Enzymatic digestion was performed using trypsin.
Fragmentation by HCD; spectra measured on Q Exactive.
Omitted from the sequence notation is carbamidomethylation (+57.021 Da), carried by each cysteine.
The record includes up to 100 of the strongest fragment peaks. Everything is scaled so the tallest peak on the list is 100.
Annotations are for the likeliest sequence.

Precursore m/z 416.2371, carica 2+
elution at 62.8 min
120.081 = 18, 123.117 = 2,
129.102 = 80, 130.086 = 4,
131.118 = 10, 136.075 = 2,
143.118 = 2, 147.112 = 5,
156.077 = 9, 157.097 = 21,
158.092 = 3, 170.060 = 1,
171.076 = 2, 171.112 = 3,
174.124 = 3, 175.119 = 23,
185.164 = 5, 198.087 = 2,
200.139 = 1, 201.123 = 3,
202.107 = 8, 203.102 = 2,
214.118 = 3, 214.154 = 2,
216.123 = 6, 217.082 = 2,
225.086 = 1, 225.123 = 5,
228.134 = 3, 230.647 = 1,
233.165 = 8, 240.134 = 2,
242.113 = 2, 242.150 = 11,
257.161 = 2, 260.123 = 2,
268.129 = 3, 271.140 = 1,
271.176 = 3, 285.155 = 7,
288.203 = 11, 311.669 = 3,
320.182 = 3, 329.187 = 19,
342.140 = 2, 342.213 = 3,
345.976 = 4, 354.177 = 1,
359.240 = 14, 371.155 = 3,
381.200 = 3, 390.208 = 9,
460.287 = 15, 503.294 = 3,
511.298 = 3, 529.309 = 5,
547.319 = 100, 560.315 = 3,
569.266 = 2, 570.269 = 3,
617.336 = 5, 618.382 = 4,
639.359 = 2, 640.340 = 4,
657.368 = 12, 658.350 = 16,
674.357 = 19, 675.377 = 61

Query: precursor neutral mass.
Computed: 830.460 Da. Method: (m/z − 1.00728) × 2.

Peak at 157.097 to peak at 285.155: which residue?
The gap comes to 128.058. The residue that fits is glutamine (Q), residue mass 128.059.

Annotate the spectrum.
m/z 175.119: y1
m/z 288.203: y2
m/z 359.240: y3
m/z 460.287: y4
m/z 230.647: y4^2
m/z 547.319: y5
m/z 675.377: y6
m/z 157.097: b1
m/z 285.155: b2
m/z 158.092: y1-17
m/z 271.176: y2-17
m/z 342.213: y3-17
m/z 529.309: y5-18
m/z 658.350: y6-17
m/z 329.187: y6-18^2
m/z 268.129: b2-17
m/z 354.177: b3-18
m/z 129.102: a1
m/z 257.161: a2
m/z 242.113: int(STA-18)
m/z 260.123: int(STA)

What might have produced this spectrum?
(carb)-IQSTALR
P(correct): 0.85

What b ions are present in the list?
b1 and b2.

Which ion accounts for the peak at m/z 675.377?
Peak at m/z 675.377, assigned y6: the last 6 residues (QSTALR), charge 1+.

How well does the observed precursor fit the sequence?
A theoretical m/z of 416.2378 puts the error at -1.6 ppm.